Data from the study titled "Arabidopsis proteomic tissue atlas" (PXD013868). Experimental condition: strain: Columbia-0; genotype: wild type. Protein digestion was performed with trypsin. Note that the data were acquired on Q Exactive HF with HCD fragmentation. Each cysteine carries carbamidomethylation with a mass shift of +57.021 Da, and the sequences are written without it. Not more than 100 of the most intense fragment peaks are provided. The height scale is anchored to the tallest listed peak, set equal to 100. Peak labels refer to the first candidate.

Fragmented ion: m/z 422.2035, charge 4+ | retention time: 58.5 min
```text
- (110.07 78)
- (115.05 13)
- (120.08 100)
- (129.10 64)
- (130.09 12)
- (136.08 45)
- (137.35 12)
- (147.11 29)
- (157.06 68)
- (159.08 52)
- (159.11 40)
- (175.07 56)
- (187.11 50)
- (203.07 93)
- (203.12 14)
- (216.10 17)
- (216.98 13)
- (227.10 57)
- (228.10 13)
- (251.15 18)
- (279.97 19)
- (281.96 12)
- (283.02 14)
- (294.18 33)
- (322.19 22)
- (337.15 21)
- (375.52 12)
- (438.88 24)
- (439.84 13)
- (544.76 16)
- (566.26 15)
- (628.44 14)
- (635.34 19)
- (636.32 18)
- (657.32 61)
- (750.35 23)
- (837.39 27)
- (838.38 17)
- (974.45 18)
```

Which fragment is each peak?
y1 +K 147.11
y2 +F 294.18
y5 +GFH 635.34
y6 +N(+0.98) 750.35
y7 +S 837.39
y8 +H 974.45
y11^2 +PEI 657.32
b2 +VS 187.11
y1-H2O 129.10
y1-NH3 130.09
a2 159.11
Imm-H 110.07
Imm-F 120.08

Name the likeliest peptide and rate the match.
1. VSDAPEIHSN(+0.98)GFHFK, probability 90%

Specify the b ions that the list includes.
b2.